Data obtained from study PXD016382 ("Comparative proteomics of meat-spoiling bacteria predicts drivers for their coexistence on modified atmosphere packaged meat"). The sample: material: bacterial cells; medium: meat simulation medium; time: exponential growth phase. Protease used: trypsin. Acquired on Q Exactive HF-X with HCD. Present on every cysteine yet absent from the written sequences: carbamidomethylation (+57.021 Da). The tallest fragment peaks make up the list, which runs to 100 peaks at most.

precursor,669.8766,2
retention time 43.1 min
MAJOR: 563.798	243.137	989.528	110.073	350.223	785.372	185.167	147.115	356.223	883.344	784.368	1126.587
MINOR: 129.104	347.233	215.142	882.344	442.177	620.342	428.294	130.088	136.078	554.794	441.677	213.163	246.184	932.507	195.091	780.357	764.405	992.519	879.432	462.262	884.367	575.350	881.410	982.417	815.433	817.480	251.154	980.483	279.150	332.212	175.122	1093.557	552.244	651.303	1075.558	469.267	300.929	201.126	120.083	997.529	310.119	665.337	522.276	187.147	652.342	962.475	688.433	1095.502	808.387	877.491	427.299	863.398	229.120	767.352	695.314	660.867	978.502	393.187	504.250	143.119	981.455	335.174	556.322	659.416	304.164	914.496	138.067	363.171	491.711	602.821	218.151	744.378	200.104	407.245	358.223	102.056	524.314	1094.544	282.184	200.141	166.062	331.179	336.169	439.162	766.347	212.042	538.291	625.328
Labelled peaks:
| m/z | ion |
|---|---|
| 147.115 | y1 |
| 246.184 | y2 |
| 347.233 | y3 |
| 462.262 | y4 |
| 575.350 | y5 |
| 688.433 | y6 |
| 817.480 | y7 |
| 932.507 | y8 |
| 989.528 | y9 |
| 1126.587 | y10 |
| 563.798 | y10²⁺ |
| 620.342 | y11²⁺ |
| 213.163 | b2 |
| 350.223 | b3 |
| 407.245 | b4 |
| 522.276 | b5 |
| 764.405 | b7 |
| 877.491 | b8 |
| 992.519 | b9 |
| 1093.557 | b10 |
| 129.104 | y1-H2O |
| 130.088 | y1-NH3 |
| 914.496 | y8-H2O |
| 554.794 | y10-H2O²⁺ |
| 332.212 | b3-H2O |
| 1075.558 | b10-H2O |
| 185.167 | a2 |
| 660.867 | parent-H2O²⁺ |
| 195.091 | HG internal |
| 201.126 | TV internal |
| 215.142 | EI-CO internal |
| 229.120 | LD internal |
| 243.137 | EI internal |
| 251.154 | IH internal |
| 310.119 | HGD internal |
| 356.223 | EIL internal |
| 439.162 | HGDE internal |
| 102.056 | imm E |
| 110.073 | imm H |
Candidate: VIHGDEILDTVK
Confidence: high, 99%
Formula: C59H99N15O20
Calculated mass: 1337.7191 Da
Error: +14.6 ppm
Cleavages seen: 11 of 11
Taxon: Carnobacterium maltaromaticum
Observed mass: 1337.739 Da
Residues whose order the peaks leave open: none
Looks chimeric with: AGAYVALMNQM(+15.99)R, 2+, precursor 670.84. Ions: y1 175.122, b3 200.104, b4 363.171, y6 808.387, y7 879.432, y8 978.502